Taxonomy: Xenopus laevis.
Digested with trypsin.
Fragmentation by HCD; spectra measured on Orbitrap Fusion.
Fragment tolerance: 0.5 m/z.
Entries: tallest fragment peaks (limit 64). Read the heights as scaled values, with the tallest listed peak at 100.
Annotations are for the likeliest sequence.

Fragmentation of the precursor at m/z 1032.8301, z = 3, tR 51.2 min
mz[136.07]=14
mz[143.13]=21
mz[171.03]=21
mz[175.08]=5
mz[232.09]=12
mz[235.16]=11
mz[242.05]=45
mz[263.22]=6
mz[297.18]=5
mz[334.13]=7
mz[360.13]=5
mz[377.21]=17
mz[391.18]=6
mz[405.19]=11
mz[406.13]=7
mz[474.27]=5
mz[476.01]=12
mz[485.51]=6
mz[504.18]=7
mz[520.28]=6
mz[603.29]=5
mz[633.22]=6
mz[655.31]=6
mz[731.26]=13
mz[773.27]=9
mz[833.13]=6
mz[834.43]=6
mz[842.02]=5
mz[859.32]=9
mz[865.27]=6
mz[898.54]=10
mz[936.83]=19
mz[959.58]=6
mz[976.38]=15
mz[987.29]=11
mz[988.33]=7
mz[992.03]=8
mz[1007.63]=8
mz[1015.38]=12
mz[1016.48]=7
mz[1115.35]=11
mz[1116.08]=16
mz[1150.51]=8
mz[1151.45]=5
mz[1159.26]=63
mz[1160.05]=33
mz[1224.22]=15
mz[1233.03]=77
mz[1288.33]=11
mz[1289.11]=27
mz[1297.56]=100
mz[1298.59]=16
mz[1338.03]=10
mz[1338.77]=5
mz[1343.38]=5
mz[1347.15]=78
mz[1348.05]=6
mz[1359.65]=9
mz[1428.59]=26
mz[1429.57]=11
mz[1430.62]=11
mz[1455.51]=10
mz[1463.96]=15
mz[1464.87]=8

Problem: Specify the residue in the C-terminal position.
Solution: Arginine, symbol R.

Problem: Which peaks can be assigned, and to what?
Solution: 175.08 y1, 232.09 y2, 474.27 y4, 603.29 y5, 731.26 y7, 859.32 y8, 936.83 y17^2, 1115.35 y20^2, 1159.26 y21^2, 773.27 y21^3, 1233.03 y22^2, 1297.56 y23^2, 1428.59 y25^2, 1463.96 y26^2, 976.38 y26^3, 171.03 b2, 242.05 b3, 405.19 b4, 504.18 b5, 633.22 b6, 834.43 b15^2, 1359.65 b25-18^2, 143.13 a2, 377.21 a4, 1150.51 y21-17^2 or y21-18^2, 1338.03 y24-17^2 or y24-18^2, 136.07 Y immonium

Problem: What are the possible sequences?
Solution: GIAYVEFSNEDEANKALEEKQGAEIEGR
Estimated probability: 0.99
Other candidates: none in contention